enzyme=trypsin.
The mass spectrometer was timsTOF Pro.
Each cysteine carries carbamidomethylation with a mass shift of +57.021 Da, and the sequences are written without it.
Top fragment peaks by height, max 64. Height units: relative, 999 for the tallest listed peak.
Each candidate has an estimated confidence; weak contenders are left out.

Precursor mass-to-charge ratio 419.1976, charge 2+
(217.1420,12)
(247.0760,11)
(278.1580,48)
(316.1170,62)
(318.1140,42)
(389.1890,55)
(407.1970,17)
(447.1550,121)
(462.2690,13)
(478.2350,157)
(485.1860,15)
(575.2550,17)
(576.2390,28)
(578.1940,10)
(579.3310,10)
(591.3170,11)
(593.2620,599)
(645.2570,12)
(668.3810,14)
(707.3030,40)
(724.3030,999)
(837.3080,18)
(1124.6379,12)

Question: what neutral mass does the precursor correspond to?
Applying (m/z − 1.00728) × 2 yields 836.381 Da.

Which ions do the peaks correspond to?
278.1580 -> y2 +MK, 407.1970 -> y3 +E, 478.2350 -> y4 +A, 593.2620 -> y5 +D, 724.3030 -> y6 +M, 389.1890 -> y3-H2O, 575.2550 -> y5-H2O, 576.2390 -> y5-NH3, 247.0760 -> internal-MD, 316.1170 -> internal-DAE, 318.1140 -> internal-MDA, 447.1550 -> internal-MDAE

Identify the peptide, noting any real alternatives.
IMDAEMK (very strong)

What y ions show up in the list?
y2, y3, y4, y5 and y6.

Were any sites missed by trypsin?
It has none.

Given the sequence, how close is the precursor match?
The m/z should be 419.1959 in theory, so the error is +4.1 ppm.